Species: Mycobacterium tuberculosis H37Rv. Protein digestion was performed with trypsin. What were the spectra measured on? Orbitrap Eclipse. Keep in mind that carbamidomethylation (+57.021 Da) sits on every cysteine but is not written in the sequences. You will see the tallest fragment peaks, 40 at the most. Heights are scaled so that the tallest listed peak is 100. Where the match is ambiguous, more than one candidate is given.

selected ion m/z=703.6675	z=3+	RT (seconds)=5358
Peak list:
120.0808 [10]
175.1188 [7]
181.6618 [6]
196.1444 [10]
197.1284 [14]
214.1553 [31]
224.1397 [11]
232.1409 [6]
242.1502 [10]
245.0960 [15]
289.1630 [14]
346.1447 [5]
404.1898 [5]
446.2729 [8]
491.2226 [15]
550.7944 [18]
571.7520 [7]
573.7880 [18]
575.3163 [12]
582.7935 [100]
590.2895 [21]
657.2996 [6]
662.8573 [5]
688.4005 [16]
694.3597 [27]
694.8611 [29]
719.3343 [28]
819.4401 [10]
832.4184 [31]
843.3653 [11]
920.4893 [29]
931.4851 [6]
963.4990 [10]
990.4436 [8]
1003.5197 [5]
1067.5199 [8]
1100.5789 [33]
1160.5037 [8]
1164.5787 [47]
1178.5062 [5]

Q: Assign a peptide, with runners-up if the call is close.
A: GYAHEVGEFSTVLEVSDGGR
How sure: 0.99
Alternative assignments: none

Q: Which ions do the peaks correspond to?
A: 175.1188 -> y1+; 232.1409 -> y2+; 289.1630 -> y3+; 404.1898 -> y4+; 491.2226 -> y5+; 590.2895 -> y6+; 719.3343 -> y7+; 832.4184 -> y8+; 931.4851 -> y9+; 657.2996 -> b6+; 843.3653 -> b8+; 990.4436 -> b9+; 1178.5062 -> b11+; 1160.5037 -> b11-H2O+; 120.0808 -> imm F
Probably mixed in: QLPM[Oxidation]TMLETIGR, 2+, precursor 703.36. Ions: 242.1502 -> b2+; 446.2729 -> y4+; 575.3163 -> y5+; 688.4005 -> y6+; 819.4401 -> y7+; 920.4893 -> y8+; 1067.5199 -> y9+; 1164.5787 -> y10+